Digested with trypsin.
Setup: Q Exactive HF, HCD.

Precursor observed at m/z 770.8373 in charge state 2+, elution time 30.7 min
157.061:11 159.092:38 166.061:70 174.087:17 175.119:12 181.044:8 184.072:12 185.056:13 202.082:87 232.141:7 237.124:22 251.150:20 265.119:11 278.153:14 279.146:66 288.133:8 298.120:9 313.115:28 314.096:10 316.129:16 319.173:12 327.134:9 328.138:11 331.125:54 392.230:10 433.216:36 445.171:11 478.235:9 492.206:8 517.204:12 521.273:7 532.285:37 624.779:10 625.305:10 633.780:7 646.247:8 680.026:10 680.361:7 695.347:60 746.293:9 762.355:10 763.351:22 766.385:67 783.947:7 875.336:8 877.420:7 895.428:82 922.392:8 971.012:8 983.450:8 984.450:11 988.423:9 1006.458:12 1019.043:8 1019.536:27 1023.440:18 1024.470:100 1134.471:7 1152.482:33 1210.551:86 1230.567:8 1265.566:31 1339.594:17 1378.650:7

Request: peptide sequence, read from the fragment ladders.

Charge 2+ and m/z 770.8373 put the neutral mass of the precursor at 1539.660 Da.

Take water plus a proton (19.018) as the start and read the y series from the C-terminus:
y1 175.119: +156.101 = R
y2 232.141: +57.022 = G
y3 319.173: +87.032 = S
y4 433.216: +114.043 = N
y5 532.285: +99.069 = V
y6 695.347: +163.062 = Y
y7 766.385: +71.038 = A
y8 895.428: +129.043 = E
y9 1024.470: +129.042 = E
y10 1210.551: +186.081 = W
y11 1339.594: +129.043 = E
Delta (MH+ - last y): 201.07 = a mass that would fit N + S

b series | from N-terminus | start H+ (1.007):
b2 202.082: +201.075 = a mass that would fit N + S
b3 331.125: +129.043 = E
b4 517.204: +186.079 = W
b5 646.247: +129.043 = E

Putting the steps together: <201.075>EWEEAYVNSGR. This is not a full sequence.

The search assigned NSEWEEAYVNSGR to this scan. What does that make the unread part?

Gap 201.075 -> NS (201.075)
The peptide's calculated mass is 1539.659 Da.

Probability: 99%
Peak identities: 159.092: imm(W), 174.087: a2, 175.119: y1, 184.072: b2-H2O, 185.056: b2-NH3, 202.082: b2, 232.141: y2, 288.133: int(EW-CO), 298.120: int(EW-H2O), 313.115: b3-H2O, 314.096: b3-NH3, 316.129: int(EW), 319.173: y3, 331.125: b3, 433.216: y4, 445.171: int(EWE), 517.204: b4, 532.285: y5, 646.247: b5, 695.347: y6, 766.385: y7, 877.420: y8-H2O, 895.428: y8, 1006.458: y9-H2O, 1024.470: y9, 1210.551: y10, 1339.594: y11